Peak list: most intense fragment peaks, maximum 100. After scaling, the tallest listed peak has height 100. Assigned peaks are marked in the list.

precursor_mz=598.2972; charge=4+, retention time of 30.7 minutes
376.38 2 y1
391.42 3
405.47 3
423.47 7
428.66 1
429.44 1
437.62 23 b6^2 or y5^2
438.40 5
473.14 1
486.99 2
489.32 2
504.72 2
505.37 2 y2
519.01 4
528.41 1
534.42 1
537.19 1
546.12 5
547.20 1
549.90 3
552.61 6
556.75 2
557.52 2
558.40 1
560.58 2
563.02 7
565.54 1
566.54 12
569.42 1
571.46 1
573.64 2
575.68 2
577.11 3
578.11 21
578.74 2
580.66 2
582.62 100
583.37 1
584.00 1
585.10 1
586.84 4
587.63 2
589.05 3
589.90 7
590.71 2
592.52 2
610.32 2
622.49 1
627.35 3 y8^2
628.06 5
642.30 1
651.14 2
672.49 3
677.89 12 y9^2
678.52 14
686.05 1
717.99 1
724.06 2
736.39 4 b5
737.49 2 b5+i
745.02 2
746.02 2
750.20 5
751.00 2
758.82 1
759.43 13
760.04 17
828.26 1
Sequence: [TMT6plex]-M[Oxidation]MNGGHYTYSENRVEK[TMT6plex]
How sure: 60%
Runners-up: [TMT6plex]-MM[Oxidation]NGGHYTYSENRVEK[TMT6plex] (40%)
Same sequence; the site is what is uncertain.
Protein match: Parkinson disease protein 7 (PARK7, Q99497); Protein positions: 133-148; Taxon: Homo sapiens; Neutral mass: 2389.160 Da

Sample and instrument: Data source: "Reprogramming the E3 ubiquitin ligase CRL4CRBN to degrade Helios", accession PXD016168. Sample source (organism): Homo sapiens. Urea lysis, reduction/alkylation, methanol/chloroform precipitation, LysC/trypsin digestion, TMT 11-plex labelling, high-pH reversed-phase fractionation into 24 pooled fractions; nanoLC 190 min gradient on Orbitrap Fusion Lumos. The sample: run type: fraction series; strain: Jurkat; material: cells; health: T-cell acute lymphoblastic leukemia cell line; time: 4 hours; tmt channels: vehicle (DMSO) x3, ALV1 1 µM, ALV2 1 µM; fraction: 13. Proteolysis was carried out with trypsin. Spectra from Orbitrap Fusion Lumos, fragmentation method CID. MS2 resolution: low (0.5 m/z tolerance).